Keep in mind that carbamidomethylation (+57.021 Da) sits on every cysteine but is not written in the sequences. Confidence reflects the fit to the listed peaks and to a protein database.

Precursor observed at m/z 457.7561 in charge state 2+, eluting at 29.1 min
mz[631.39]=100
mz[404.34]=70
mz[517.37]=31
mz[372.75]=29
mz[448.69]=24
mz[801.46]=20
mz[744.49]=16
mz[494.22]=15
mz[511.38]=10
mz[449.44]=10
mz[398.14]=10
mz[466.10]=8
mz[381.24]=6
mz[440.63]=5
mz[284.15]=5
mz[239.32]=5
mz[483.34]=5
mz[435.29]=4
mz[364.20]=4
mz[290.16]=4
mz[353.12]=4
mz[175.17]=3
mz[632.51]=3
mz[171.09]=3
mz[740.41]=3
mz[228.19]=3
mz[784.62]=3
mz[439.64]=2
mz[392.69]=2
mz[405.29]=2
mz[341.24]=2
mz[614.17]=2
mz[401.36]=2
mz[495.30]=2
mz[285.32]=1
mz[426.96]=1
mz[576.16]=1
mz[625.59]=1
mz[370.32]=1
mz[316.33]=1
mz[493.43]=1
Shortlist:
1. LGININDR	99%
PTMs: none | Molecular formula: C38H67N13O13 | Bonds covered: 7 of 7 | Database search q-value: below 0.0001
Matched peaks: 171.09 is b2; 175.17 is y1; 284.15 is b3; 290.16 is y2; 372.75 is y6^2; 381.24 is b4-NH3; 398.14 is b4; 404.34 is y3; 405.29 is y3+i; 448.69 is p-H2O^2; 483.34 is a5; 494.22 is b5-NH3; 495.30 is b5-NH3+i; 511.38 is b5; 517.37 is y4; 631.39 is y5; 632.51 is y5+i; 740.41 is b7; 744.49 is y6; 801.46 is y7

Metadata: Species of origin: Verticillium longisporum. Sample details: strain: Vl43; material: culture supernatant (exoproteome); medium: simulated xylem medium; time: 4 days in test medium after 4 days pre-culture. The digestion used trypsin. Spectra were recorded on LTQ Orbitrap Velos using CID fragmentation. Fragments were measured at unit resolution, so match them within 0.5 m/z.